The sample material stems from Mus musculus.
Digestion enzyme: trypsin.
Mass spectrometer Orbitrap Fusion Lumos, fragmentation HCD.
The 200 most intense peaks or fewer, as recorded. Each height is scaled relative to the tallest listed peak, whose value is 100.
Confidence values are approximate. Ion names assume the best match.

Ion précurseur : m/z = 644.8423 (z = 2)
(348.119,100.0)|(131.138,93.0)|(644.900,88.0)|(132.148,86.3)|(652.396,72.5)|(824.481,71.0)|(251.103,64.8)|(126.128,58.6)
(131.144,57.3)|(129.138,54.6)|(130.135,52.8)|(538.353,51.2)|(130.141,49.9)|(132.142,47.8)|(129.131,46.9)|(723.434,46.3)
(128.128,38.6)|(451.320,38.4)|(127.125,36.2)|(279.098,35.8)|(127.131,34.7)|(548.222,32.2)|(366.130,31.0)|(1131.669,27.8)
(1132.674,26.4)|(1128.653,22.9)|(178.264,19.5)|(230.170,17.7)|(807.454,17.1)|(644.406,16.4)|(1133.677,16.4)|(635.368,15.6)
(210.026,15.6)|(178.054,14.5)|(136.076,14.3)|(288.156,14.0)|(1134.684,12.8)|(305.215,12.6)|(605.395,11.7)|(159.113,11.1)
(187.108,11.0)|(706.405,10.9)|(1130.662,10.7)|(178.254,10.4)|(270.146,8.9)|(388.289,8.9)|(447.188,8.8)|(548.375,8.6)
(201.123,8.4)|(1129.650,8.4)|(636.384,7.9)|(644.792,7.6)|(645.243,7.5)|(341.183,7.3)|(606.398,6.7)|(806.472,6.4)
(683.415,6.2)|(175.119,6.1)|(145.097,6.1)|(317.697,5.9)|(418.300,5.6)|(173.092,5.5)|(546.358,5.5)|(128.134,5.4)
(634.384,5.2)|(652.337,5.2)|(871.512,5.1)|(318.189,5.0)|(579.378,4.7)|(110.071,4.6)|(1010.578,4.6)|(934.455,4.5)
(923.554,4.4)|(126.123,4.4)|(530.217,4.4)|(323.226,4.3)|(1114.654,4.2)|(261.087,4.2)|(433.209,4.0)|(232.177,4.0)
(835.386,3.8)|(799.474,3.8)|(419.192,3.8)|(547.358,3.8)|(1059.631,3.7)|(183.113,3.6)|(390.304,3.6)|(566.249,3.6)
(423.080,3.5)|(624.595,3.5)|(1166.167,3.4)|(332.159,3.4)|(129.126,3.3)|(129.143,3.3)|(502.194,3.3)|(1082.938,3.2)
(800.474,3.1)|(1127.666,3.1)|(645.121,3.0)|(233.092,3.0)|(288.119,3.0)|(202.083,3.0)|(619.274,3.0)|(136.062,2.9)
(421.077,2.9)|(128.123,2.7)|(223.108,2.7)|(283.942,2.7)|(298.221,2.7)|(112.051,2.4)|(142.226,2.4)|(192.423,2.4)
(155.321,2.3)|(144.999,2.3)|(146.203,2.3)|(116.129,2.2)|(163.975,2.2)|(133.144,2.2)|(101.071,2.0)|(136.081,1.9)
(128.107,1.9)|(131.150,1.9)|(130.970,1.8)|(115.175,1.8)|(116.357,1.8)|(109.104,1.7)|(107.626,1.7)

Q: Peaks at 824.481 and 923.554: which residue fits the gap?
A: Spacing 99.073 -> valine (V), residue mass 99.068.

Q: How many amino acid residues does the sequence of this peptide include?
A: 9 amino acid residues.

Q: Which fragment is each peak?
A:
451.320 → y1
538.353 → y2
652.396 → y3
723.434 → y4
824.481 → y5
923.554 → y6
1010.578 → y7
279.098 → b2
366.130 → b3
566.249 → b5
634.384 → y3-18
635.368 → y3-17
706.405 → y4-17
806.472 → y5-18
807.454 → y5-17
261.087 → b2-18
348.119 → b3-18
447.188 → b4-18
619.274 → b6-18
251.103 → a2
145.097 → int TA-28
159.113 → int SV-28
173.092 → int TA
183.113 → int VT-18
187.108 → int SV
201.123 → int VT
202.083 → int NS
270.146 → int SVT-18
288.156 → int SVT
136.076 → Y immonium
305.215 → cleaved tag
126.123 → reporter ion
126.128 → reporter ion
127.125 → reporter ion
127.131 → reporter ion
128.123 → reporter ion
128.128 → reporter ion
128.134 → reporter ion
129.126 → reporter ion
129.131 → reporter ion
129.138 → reporter ion
129.143 → reporter ion
130.135 → reporter ion
130.141 → reporter ion
131.138 → reporter ion
131.144 → reporter ion
131.150 → reporter ion
132.142 → reporter ion
132.148 → reporter ion
133.144 → reporter ion

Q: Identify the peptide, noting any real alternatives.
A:
- DYSVTANSK(+304.21), high

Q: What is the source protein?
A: L-lactate dehydrogenase B chain (Ldhb, P16125), residues 83 to 91.

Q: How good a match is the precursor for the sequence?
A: The calculated value is m/z 644.8388, and the resulting error is +5.4 ppm.